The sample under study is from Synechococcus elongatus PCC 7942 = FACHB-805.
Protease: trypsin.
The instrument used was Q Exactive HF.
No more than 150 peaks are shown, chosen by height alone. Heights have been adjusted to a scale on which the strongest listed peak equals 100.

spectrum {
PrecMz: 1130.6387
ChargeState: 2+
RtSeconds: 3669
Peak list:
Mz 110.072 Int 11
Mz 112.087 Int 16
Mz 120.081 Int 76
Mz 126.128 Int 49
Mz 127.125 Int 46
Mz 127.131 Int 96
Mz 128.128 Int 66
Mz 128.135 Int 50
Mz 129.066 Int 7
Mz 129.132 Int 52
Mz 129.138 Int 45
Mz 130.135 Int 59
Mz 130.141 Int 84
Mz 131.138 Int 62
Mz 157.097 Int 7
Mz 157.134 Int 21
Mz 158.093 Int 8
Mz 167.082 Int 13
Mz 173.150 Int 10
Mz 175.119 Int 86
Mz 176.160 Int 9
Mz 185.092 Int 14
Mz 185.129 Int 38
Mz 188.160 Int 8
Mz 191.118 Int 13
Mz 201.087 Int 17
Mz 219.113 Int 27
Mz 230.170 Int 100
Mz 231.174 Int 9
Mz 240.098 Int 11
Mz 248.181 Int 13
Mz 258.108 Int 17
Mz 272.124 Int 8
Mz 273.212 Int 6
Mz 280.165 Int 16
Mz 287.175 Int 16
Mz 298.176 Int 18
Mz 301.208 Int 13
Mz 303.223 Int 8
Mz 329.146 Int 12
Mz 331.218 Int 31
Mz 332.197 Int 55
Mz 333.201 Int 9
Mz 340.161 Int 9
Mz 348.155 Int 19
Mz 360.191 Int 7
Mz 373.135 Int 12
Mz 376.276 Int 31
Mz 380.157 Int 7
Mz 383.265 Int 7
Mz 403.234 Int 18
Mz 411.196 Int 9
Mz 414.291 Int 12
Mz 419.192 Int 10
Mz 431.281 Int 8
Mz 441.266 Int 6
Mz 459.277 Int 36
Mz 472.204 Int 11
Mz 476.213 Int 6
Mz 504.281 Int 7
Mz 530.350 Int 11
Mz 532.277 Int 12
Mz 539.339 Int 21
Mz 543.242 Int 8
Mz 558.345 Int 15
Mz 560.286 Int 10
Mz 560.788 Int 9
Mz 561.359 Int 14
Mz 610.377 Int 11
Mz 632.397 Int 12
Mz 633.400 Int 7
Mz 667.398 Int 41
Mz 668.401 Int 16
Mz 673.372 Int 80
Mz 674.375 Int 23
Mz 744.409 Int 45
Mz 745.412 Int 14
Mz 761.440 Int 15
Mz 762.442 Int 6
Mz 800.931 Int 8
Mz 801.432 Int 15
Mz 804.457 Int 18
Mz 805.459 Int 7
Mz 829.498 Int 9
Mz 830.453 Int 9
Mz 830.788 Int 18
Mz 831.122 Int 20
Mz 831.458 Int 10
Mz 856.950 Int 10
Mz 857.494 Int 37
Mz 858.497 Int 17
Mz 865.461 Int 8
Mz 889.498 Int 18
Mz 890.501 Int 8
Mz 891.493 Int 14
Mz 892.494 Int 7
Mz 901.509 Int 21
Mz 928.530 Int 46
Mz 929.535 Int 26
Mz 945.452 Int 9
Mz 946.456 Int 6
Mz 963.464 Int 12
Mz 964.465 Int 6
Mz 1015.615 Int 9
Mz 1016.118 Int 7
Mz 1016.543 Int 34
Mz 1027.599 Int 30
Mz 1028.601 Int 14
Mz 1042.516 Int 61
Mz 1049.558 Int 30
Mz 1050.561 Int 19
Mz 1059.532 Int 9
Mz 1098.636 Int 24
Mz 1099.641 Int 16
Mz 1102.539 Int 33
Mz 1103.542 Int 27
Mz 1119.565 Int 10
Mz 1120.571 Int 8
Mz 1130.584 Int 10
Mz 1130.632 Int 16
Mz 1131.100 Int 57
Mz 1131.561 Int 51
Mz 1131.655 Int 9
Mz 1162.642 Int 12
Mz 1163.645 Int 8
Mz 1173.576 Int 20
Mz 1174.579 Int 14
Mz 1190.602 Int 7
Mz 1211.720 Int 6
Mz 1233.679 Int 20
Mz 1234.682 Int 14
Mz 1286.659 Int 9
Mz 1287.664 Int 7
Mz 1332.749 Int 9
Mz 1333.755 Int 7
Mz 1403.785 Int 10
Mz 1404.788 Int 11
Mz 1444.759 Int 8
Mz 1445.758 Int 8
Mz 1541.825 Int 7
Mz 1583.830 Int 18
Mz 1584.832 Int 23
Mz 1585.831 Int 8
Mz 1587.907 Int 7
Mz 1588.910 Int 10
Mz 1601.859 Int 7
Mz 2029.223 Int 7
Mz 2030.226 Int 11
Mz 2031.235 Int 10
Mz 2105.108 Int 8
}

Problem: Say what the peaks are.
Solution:
imm(H) 110.072
tag reporter 126.128
tag reporter 127.125
tag reporter 127.131
tag reporter 128.128
tag reporter 128.135
tag reporter 129.132
tag reporter 129.138
tag reporter 130.135
tag reporter 130.141
tag reporter 131.138
cleaved tag 230.170
cleaved tag iso1 231.174
a1 303.223
b1 331.218
y1 376.276
a2 431.281
b2-H2O 441.266
b2 459.277
a3 530.350
y2 539.339
b3 558.345
y3 610.377
y4 667.398
y4 iso1 668.401
b4 673.372
b4 iso1 674.375
b5 744.409
b5 iso1 745.412
y5 804.457
y5 iso1 805.459
a6 829.498
b6 857.494
b6 iso1 858.497
y6 891.493
y6 iso1 892.494
y16^2+ 901.509
b7 928.530
b7 iso1 929.535
b8 1027.599
b8 iso1 1028.601
y8 1049.558
y8 iso1 1050.561
b9 1098.636
b9 iso1 1099.641
prec^2+ 1130.632
y9 1162.642
y9 iso1 1163.645
b10 1211.720
y10 1233.679
y10 iso1 1234.682
y11 1332.749
y11 iso1 1333.755
y12 1403.785
y12 iso1 1404.788
y14 1587.907
y14 iso1 1588.910

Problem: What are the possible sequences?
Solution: (tmt)-TQVDALAVAIGTSHGAYK(tmt) (confidence 99%)

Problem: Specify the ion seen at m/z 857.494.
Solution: Identity of m/z 857.494: b6 - the first 6 residues (TQVDAL), charge 1+.

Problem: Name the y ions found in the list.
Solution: y1, y2, y3, y4, y5, y6, y8, y9, y10, y11, y12, y14 and y16.

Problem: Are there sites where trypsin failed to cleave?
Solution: Count: 0.

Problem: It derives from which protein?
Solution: Fructose-1,6-bisphosphate aldolase (cbbA, Q8VW88), residues 185 to 202.